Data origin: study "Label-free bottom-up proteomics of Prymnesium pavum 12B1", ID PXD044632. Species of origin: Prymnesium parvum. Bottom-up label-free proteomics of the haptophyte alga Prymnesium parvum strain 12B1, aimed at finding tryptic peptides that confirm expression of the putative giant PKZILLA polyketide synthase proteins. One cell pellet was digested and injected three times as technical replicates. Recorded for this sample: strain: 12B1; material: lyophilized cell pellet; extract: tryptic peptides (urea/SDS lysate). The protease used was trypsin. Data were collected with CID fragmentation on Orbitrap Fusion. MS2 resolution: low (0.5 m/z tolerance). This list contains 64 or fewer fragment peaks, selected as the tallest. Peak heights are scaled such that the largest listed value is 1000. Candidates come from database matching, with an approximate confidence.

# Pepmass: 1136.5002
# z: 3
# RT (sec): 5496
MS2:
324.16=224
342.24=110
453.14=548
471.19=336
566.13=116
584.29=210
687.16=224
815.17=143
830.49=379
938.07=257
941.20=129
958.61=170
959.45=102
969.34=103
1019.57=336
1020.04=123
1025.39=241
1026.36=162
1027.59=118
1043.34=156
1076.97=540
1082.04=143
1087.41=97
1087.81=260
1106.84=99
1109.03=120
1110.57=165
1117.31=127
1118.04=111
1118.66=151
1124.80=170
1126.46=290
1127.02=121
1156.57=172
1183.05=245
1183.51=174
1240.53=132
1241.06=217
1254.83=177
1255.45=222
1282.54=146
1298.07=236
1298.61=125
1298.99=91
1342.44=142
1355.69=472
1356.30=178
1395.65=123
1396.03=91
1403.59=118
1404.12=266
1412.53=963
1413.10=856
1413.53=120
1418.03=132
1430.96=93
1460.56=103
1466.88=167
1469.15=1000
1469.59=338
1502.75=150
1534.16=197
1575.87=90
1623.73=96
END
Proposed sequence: [Formyl]-PDTELNDDDLVDYEEDEAVDEKPSEEIKK
Estimated confidence: 90%
Alternatives: none in contention
Chemical formula: C143H219N33O63
Precursor mass error: -4.7 ppm
Share of listed intensity explained: 55%
Bond coverage: 14 of 28
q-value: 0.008
From protein: RNA helicase (AB1Y20_005435, A0AB34J456)
Residues: 2-30
Organism: Prymnesium parvum
Observed mass: 3406.479 Da
Annotation: b3-H2O 324.16, b3 342.24, b4-H2O 453.14, b4 471.19, b5 584.29, y12^2 687.16, y7 830.49, y16^2 938.07, y8 958.61, y8+i 959.45, y17^2 1019.57, b9-H2O 1025.39, b9 1043.34, y18^2 1076.97, y19^2 1126.46, b10 1156.57, y20^2 1183.05, y21^2 1241.06, b11 1255.45, y22^2 1298.07, y23^2 1355.69, y24^2 1412.53, y25^2 1469.15, y26^2 1534.16